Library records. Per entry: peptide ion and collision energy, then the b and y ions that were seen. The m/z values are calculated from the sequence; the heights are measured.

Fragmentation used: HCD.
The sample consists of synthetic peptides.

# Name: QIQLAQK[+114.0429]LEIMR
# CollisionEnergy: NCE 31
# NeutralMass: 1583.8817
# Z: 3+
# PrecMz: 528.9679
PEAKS
> 175.12 : 19 "y1"
> 242.15 : 19 "b2"
> 306.16 : 19 "y2"
> 370.21 : 7 "b3"
> 419.24 : 40 "y3"
> 452.26 : 24 "y6^2"
> 483.29 : 4 "b4"
> 516.29 : 14 "y7^2"
> 548.29 : 100 "y4"
> 551.81 : 24 "y8^2"
> 554.33 : 5 "b5"
> 608.35 : 19 "y9^2"
> 640.37 : 5 "b10^2"
> 661.37 : 91 "y5"
> 672.38 : 8 "y10^2"
> 682.39 : 8 "b6"
> 903.51 : 25 "y6"
> 1031.57 : 5 "y7"
> 1102.60 : 5 "y8"
//

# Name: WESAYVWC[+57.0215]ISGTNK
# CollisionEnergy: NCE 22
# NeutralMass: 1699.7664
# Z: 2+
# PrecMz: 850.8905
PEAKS
> 147.11 : 2 "y1"
> 261.16 : 4 "y2"
> 316.13 : 47 "b2"
> 403.16 : 14 "b3"
> 419.22 : 11 "y4"
> 474.20 : 10 "b4"
> 506.26 : 23 "y5"
> 614.29 : 2 "y10^2"
> 619.34 : 9 "y6"
> 637.26 : 15 "b5"
> 693.33 : 8 "y12^2"
> 736.33 : 20 "b6"
> 779.37 : 37 "y7"
> 922.41 : 9 "b7"
> 965.45 : 100 "y8"
> 1064.52 : 55 "y9"
> 1195.52 : 8 "b9"
> 1227.58 : 41 "y10"
> 1298.62 : 17 "y11"
> 1385.65 : 79 "y12"
> 1514.69 : 7 "y13"
> 1554.67 : 2 "b13"
//

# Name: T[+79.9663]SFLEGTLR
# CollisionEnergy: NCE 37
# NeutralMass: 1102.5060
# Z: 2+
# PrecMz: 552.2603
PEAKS
> 175.12 : 13 "y1"
> 288.20 : 3 "y2"
> 389.25 : 2 "y3"
> 416.12 : 3 "b3"
> 446.27 : 34 "y4"
> 575.31 : 43 "y5"
> 688.40 : 100 "y6"
> 835.47 : 12 "y7"
> 922.50 : 18 "y8"
//

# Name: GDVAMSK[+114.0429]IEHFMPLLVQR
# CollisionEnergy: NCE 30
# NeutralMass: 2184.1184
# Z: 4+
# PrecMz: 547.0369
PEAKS
> 173.06 : 6 "b2"
> 175.12 : 13 "y1"
> 201.63 : 8 "y3^2"
> 258.17 : 5 "y4^2"
> 272.12 : 26 "b3"
> 303.18 : 36 "y2"
> 343.16 : 18 "b4"
> 363.24 : 10 "y6^2"
> 402.25 : 100 "y3"
> 474.20 : 7 "b5"
> 515.33 : 87 "y4"
> 561.23 : 2 "b6"
> 570.82 : 2 "y9^2"
> 571.32 : 2 "y13^3"
> 591.78 : 1 "b10^2"
> 615.00 : 3 "y14^3"
> 628.41 : 8 "y5"
> 635.34 : 3 "y10^2"
> 638.67 : 1 "y15^3"
> 665.32 : 8 "b11^2"
> 691.88 : 3 "y11^2"
> 725.47 : 27 "y6"
> 730.84 : 21 "b12^2"
> 779.36 : 10 "b13^2"
> 812.95 : 3 "y12^2"
> 835.91 : 11 "b14^2"
> 856.47 : 20 "y13^2"
> 892.45 : 3 "b15^2"
> 916.46 : 2 "b8"
> 921.99 : 4 "y14^2"
> 957.51 : 3 "y15^2"
> 1003.58 : 2 "y8"
> 1329.63 : 3 "b11"
> 1460.67 : 3 "b12"
//

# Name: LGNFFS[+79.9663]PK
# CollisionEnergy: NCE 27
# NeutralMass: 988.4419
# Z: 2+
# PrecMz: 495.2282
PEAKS
> 147.11 : 21 "y1"
> 171.11 : 34 "b2"
> 244.17 : 24 "y2"
> 285.16 : 23 "b3"
> 411.16 : 16 "y3"
> 432.22 : 4 "b4"
> 558.23 : 24 "y4"
> 705.30 : 29 "y5"
> 819.34 : 42 "y6"
> 876.37 : 100 "y7"
//

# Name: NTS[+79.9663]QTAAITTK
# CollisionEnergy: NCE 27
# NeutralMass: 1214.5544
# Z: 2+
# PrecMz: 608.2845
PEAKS
> 147.11 : 49 "y1"
> 216.10 : 60 "b2"
> 248.16 : 32 "y2"
> 349.21 : 98 "y3"
> 383.10 : 11 "b3"
> 462.29 : 35 "y4"
> 533.33 : 46 "y5"
> 604.37 : 62 "y6"
> 705.41 : 94 "y7"
> 833.47 : 76 "y8"
> 1000.47 : 100 "y9"
//

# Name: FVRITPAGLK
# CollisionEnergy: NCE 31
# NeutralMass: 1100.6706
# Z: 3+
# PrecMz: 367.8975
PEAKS
> 147.11 : 66 "y1"
> 202.13 : 11 "b3^2"
> 243.16 : 51 "y5^2"
> 247.14 : 7 "b2"
> 258.67 : 3 "b4^2"
> 260.20 : 19 "y2"
> 293.68 : 2 "y6^2"
> 309.19 : 9 "b5^2"
> 317.22 : 58 "y3"
> 357.72 : 4 "b6^2"
> 388.26 : 78 "y4"
> 403.25 : 73 "b3"
> 428.27 : 29 "y8^2"
> 477.81 : 52 "y9^2"
> 485.31 : 100 "y5"
> 516.33 : 29 "b4"
> 586.36 : 4 "y6"
> 617.38 : 47 "b5"
> 842.49 : 4 "b8"
//

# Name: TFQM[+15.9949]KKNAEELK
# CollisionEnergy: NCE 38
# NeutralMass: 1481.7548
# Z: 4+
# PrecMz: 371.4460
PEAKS
> 147.11 : 100 "y1"
> 249.12 : 6 "b2"
> 260.20 : 64 "y2"
> 352.18 : 3 "y6^2"
> 389.24 : 15 "y3"
> 416.23 : 4 "y7^2"
> 447.73 : 9 "b7^2"
> 461.24 : 1 "y11^3"
> 480.28 : 7 "y8^2"
> 483.25 : 2 "b8^2"
> 518.28 : 13 "y4"
> 553.80 : 4 "y9^2"
> 589.32 : 18 "y5"
> 703.36 : 19 "y6"
> 831.46 : 14 "y7"
> 894.45 : 5 "b7"
> 959.55 : 4 "y8"
//

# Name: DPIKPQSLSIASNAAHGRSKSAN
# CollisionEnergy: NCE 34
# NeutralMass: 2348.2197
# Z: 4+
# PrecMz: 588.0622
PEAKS
> 133.06 : 16 "y1"
> 204.10 : 2 "y2"
> 213.09 : 14 "b2"
> 291.13 : 4 "y3"
> 326.17 : 12 "b3"
> 331.68 : 3 "y6^2"
> 340.19 : 1 "b6^2"
> 383.71 : 11 "b7^2"
> 400.53 : 1 "y12^3"
> 419.22 : 3 "y4"
> 424.21 : 3 "y13^3"
> 428.72 : 10 "y8^2"
> 440.25 : 2 "b8^2"
> 454.27 : 6 "b4"
> 461.91 : 2 "y14^3"
> 464.24 : 8 "y9^2"
> 483.77 : 8 "b9^2"
> 499.76 : 11 "y10^2"
> 556.78 : 17 "y11^2"
> 600.30 : 57 "y12^2"
> 615.33 : 1 "b18^3"
> 632.66 : 8 "y19^3"
> 635.82 : 100 "y13^2"
> 662.36 : 2 "y6"
> 675.36 : 9 "y20^3"
> 676.36 : 2 "b13^2"
> 679.38 : 5 "b6"
> 692.36 : 23 "y14^2"
> 713.05 : 2 "y21^3"
> 719.38 : 14 "y7"
> 735.87 : 48 "y15^2"
> 766.41 : 21 "b7"
> 792.42 : 3 "y16^2"
> 835.93 : 3 "y17^2"
> 856.44 : 12 "y8"
> 879.49 : 4 "b8"
> 927.48 : 6 "y9"
> 966.53 : 7 "b9"
> 998.51 : 2 "y10"
//

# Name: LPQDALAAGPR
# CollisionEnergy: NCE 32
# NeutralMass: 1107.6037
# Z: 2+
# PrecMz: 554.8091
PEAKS
> 175.12 : 3 "y1"
> 211.14 : 7 "b2"
> 272.17 : 1 "y2"
> 329.19 : 6 "y3"
> 339.20 : 1 "b3"
> 400.23 : 9 "y4"
> 449.74 : 3 "y9^2"
> 454.23 : 4 "b4"
> 471.27 : 17 "y5"
> 498.27 : 100 "y10^2"
> 525.27 : 4 "b5"
> 584.35 : 12 "y6"
> 655.39 : 16 "y7"
> 770.42 : 41 "y8"
> 898.47 : 33 "y9"
> 995.53 : 6 "y10"
//

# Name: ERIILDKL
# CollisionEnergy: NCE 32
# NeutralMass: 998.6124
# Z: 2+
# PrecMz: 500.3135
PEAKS
> 132.10 : 6 "y1"
> 260.20 : 16 "y2"
> 286.15 : 7 "b2"
> 375.22 : 6 "y3"
> 399.24 : 5 "b3"
> 434.77 : 4 "b7^2"
> 435.79 : 3 "y7^2"
> 488.31 : 3 "y4"
> 512.32 : 26 "b4"
> 601.39 : 1 "y5"
> 625.40 : 38 "b5"
> 740.43 : 100 "b6"
> 868.53 : 14 "b7"
//

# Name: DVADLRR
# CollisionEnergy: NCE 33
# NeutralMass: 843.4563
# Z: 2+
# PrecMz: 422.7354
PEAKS
> 175.12 : 51 "y1"
> 215.10 : 33 "b2"
> 280.17 : 10 "y4^2"
> 286.14 : 5 "b3"
> 315.69 : 21 "y5^2"
> 331.22 : 3 "y2"
> 365.22 : 100 "y6^2"
> 401.17 : 5 "b4"
> 444.30 : 14 "y3"
> 559.33 : 8 "y4"
> 630.37 : 16 "y5"
> 670.35 : 6 "b6"
//

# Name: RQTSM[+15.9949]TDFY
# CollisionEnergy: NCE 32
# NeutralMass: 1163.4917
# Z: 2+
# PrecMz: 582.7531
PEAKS
> 182.08 : 41 "y1"
> 285.17 : 6 "b2"
> 329.15 : 16 "y2"
> 361.17 : 3 "b6^2"
> 386.21 : 11 "b3"
> 473.25 : 9 "b4"
> 620.28 : 18 "b5"
> 721.33 : 7 "b6"
> 836.36 : 100 "b7"
> 983.43 : 15 "b8"
//

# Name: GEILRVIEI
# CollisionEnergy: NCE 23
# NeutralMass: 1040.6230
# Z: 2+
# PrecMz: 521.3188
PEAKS
> 132.10 : 40 "y1"
> 187.07 : 23 "b2"
> 261.14 : 27 "y2"
> 300.16 : 14 "b3"
> 334.71 : 4 "b6^2"
> 374.23 : 5 "y3"
> 391.25 : 9 "b7^2"
> 413.24 : 3 "b4"
> 428.29 : 15 "y7^2"
> 455.77 : 28 "b8^2"
> 473.30 : 2 "y4"
> 569.34 : 9 "b5"
> 629.40 : 17 "y5"
> 668.41 : 22 "b6"
> 742.48 : 38 "y6"
> 781.49 : 100 "b7"
> 855.57 : 32 "y7"
> 910.54 : 86 "b8"
//